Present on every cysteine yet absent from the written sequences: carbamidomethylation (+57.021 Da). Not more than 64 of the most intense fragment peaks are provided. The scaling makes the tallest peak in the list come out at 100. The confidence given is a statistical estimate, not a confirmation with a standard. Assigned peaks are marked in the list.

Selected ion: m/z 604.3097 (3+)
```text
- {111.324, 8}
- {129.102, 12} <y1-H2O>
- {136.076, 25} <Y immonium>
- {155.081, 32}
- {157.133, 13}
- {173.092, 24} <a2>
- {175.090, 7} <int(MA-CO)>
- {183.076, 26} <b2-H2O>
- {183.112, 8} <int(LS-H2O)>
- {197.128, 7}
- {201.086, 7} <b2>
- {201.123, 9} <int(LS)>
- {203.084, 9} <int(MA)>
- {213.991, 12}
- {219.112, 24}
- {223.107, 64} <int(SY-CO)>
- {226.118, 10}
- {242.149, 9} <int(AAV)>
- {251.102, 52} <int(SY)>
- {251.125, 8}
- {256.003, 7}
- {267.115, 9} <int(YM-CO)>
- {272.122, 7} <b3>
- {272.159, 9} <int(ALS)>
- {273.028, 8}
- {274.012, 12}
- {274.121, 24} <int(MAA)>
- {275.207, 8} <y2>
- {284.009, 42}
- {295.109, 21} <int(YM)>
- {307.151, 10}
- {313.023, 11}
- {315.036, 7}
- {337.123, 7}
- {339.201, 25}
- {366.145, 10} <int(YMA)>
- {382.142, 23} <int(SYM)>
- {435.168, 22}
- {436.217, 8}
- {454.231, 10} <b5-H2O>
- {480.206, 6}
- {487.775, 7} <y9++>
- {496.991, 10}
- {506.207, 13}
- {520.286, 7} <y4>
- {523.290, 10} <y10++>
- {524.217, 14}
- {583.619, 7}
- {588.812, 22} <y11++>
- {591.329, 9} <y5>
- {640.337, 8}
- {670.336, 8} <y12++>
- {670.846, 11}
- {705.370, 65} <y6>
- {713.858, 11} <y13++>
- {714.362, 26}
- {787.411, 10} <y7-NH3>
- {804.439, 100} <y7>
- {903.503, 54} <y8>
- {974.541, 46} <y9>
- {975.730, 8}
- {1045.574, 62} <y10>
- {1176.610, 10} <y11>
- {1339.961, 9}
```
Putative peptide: EAALSYMAAVVNANMKK, probability 99%
PTMs: none
Chemical formula: C78H131N21O24S2
Calculated monoisotopic mass: 1809.9117 Da
Precursor error: -2.5 ppm
Explained intensity: 68%
Backbone bonds with an ion: 13 of 16
Protein's organism: Homo sapiens
Neutral mass: 1809.907 Da

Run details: organism=Homo sapiens. Protease for the digest: trypsin. Method used for fragmentation: HCD.